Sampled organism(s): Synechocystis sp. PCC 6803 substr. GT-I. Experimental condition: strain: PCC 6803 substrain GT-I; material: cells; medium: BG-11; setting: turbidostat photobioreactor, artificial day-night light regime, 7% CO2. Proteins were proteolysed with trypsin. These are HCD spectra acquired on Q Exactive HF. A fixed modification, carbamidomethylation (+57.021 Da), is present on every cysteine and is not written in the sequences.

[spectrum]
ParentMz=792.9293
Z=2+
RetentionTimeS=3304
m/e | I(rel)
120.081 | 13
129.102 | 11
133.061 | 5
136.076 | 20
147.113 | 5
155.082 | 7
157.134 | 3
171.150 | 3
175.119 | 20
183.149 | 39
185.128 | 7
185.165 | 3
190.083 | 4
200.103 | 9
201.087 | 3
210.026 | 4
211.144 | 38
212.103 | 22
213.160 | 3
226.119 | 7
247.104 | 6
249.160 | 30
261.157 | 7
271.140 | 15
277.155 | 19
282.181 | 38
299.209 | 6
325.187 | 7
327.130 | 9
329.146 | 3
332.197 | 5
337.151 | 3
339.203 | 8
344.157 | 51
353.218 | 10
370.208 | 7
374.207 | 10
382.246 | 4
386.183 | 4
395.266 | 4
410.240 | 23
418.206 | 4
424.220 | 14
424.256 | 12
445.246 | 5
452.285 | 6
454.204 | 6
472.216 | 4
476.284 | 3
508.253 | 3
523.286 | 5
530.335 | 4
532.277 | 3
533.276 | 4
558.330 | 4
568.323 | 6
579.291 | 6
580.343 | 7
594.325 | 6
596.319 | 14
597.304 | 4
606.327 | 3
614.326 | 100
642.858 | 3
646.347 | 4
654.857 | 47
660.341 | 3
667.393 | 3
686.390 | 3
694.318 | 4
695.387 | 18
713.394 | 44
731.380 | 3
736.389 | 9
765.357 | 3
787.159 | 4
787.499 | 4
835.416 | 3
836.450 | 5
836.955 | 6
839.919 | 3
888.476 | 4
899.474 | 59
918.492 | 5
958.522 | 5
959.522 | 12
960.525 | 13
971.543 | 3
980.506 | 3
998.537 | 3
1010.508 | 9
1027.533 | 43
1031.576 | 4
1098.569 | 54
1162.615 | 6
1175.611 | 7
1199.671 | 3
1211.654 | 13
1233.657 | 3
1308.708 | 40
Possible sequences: {"IYPLAQWVPVQDR": "near certain"}
Modified residues: none | Formula: C75H113N19O19 | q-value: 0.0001
Fragment assignments:
y1 +R: 175.12
y3 +QD: 418.21
y5 +PV: 614.33
y6 +V: 713.39
y7 +W: 899.47
y8 +Q: 1027.53
y9 +A: 1098.57
y10 +L: 1211.65
y10^2: 606.33
y11 +P: 1308.71
y11^2: 654.86
y12^2 +Y: 736.39
b2 +IY: 277.16
b3 +P: 374.21
b5 +LA: 558.33
b6 +Q: 686.39
b8 +WV: 971.54
y5-H2O: 596.32
y5-NH3: 597.30
y6-H2O: 695.39
y8-NH3: 1010.51
y11-NH3^2: 646.35
a2: 249.16
a5: 530.34
int LA-CO: 157.13
int PL-CO: 183.15
int LA: 185.13
int AQ: 200.10
int PL: 211.14
int PLA: 282.18
int PVQ: 325.19
int AQW: 386.18
int PLAQ: 410.24
int VPVQ: 424.26
int YPLA: 445.25
imm Y: 136.08